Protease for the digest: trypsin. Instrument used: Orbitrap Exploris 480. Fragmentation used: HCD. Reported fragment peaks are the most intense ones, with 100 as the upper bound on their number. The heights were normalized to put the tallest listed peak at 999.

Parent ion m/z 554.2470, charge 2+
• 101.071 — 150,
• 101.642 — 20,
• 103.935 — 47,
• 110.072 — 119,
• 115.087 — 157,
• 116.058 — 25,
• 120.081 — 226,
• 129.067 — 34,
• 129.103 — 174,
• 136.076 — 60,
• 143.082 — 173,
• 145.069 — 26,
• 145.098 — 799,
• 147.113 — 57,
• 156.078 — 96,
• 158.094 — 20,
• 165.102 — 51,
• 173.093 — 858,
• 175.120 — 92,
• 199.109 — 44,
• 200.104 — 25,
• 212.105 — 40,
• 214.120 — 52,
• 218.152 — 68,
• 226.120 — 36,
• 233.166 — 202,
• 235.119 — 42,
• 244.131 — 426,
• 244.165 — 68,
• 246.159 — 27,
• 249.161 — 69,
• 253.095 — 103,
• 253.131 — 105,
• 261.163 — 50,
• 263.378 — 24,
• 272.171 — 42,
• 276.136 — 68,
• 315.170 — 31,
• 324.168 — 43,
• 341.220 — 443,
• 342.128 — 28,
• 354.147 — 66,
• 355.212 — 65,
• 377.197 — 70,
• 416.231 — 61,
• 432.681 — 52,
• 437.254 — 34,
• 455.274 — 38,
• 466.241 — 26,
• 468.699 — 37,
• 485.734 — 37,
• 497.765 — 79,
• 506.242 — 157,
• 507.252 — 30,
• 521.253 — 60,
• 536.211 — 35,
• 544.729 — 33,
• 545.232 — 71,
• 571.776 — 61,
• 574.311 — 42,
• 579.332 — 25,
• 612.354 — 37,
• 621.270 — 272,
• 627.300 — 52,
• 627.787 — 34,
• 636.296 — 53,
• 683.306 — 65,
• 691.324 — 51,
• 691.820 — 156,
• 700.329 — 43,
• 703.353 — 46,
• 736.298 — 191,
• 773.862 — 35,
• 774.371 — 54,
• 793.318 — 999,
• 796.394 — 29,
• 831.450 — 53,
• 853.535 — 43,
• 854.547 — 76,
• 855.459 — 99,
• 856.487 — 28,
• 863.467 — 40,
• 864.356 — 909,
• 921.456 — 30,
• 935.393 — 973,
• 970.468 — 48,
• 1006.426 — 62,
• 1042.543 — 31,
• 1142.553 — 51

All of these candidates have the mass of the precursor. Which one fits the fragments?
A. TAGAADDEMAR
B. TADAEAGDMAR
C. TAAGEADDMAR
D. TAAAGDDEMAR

Answer: D (TAAAGDDEMAR). Series b and y, matched ions: 9 for A, 6 for B, 9 for C and 14 for D.

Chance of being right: 90%
Peaks accounted for: 101.071 = int. AG-CO; 115.087 = int. AA-CO; 129.067 = int. AG; 143.082 = int. AA; 145.098 = a2; 158.094 = y1-NH3; 173.093 = b2; 175.120 = y1; 200.104 = int. AAG; 214.120 = int. AAA; 226.120 = b3-H2O; 244.131 = b3; 246.159 = y2; 315.170 = b4; 377.197 = y3; 432.681 = y8^2+; 506.242 = y4; 621.270 = y5; 736.298 = y6; 793.318 = y7; 864.356 = y8; 935.393 = y9; 1006.426 = y10